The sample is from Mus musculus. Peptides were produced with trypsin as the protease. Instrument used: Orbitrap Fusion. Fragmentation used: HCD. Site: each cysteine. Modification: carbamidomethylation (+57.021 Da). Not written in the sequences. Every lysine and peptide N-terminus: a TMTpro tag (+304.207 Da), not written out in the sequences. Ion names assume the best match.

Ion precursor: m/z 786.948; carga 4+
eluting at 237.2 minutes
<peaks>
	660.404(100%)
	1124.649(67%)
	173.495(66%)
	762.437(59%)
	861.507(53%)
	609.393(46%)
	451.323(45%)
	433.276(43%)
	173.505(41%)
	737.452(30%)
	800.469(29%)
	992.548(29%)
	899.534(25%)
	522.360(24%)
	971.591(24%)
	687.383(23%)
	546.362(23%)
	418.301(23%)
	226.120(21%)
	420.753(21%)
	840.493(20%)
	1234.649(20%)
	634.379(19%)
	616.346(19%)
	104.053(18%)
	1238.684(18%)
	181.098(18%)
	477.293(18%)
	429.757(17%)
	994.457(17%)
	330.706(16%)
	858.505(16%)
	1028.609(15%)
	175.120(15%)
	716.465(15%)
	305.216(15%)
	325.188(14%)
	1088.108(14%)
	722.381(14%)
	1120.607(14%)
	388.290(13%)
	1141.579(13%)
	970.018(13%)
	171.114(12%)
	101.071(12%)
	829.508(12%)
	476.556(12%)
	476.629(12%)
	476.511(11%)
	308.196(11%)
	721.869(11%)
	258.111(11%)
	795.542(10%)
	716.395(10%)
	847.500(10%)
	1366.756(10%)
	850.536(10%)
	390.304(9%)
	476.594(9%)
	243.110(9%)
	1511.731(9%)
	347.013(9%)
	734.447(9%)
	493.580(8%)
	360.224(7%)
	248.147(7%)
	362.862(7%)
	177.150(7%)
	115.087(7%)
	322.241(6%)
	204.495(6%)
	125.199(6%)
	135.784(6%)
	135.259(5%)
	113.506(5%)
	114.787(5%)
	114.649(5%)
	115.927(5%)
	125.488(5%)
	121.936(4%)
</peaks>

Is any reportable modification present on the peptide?
Negative.

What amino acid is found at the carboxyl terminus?
K, that is, lysine.

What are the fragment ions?
451.323 y(1)+ +K
522.360 y(2)+ +A
609.393 y(3)+ +S
737.452 y(4)+ +Q
850.536 y(5)+ +L
829.508 y(9)++
433.276 b(1)+ +Q
546.362 b(2)+ +I
660.404 b(3)+ +N
858.505 b(5)+ +PT
971.591 b(6)+ +L
1028.609 b(7)+ +G
360.224 y(4)-H2O++
840.493 b(5)-H2O+
325.188 int. INP
101.071 Imm-Q
305.216 whole tag

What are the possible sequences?
QINPTLGSQEDFKDLLQSAK
Probability correct: 99%

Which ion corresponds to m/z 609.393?
At m/z 609.393 the ion is y(3)+, which denotes the last 3 residues (SAK), charge 1+.

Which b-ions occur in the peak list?
b1, b2, b3, b5, b6 and b7.

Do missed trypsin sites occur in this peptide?
The count is 1, after K13.

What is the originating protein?
Amino acid transporter heavy chain SLC3A2 (Slc3a2, P10852), residues 172 to 191.